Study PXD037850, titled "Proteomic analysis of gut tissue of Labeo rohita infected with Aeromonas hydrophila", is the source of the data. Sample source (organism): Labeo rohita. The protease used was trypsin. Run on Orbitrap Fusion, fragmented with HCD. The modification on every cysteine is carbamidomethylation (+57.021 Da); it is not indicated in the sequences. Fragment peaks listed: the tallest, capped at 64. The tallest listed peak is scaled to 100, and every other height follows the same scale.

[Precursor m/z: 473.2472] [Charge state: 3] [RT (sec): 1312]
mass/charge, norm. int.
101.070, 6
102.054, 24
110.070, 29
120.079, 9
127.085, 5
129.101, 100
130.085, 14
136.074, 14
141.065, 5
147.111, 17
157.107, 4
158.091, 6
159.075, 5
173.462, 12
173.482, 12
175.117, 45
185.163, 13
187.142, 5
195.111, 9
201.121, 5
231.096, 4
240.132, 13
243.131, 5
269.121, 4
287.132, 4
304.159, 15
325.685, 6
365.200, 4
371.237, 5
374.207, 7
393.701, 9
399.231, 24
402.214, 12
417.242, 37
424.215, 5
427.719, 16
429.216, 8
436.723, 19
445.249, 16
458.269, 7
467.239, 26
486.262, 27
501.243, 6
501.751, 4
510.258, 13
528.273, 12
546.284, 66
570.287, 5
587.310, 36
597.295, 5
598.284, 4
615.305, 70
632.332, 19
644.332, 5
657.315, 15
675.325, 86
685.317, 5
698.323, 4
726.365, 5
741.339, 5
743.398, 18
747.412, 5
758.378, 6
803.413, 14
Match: RLESEKEELER
Confidence in the match: high, 99%
Next best: nothing close
Formula: C58H100N18O23 | Measured neutral mass: 1416.720 Da
Peak identities:
  102.054 immonium E
  127.085 b2-NH3^2
  157.107 y1-H2O
  158.091 y1-NH3
  175.117 y1
  243.131 LE internal
  287.132 y2-NH3
  304.159 y2
  371.237 a3
  393.701 y6-NH3^2
  399.231 b3
  402.214 y6^2
  417.242 y3
  427.719 b7-H2O^2
  436.723 b7^2
  458.269 a4
  467.239 parent-H2O^3
  486.262 b4
  501.243 b8^2
  528.273 y4-H2O
  546.284 y4
  587.310 a5
  597.295 b5-H2O
  598.284 b5-NH3
  615.305 b5
  657.315 y5-H2O
  675.325 y5
  726.365 b6-NH3
  743.398 b6
  803.413 y6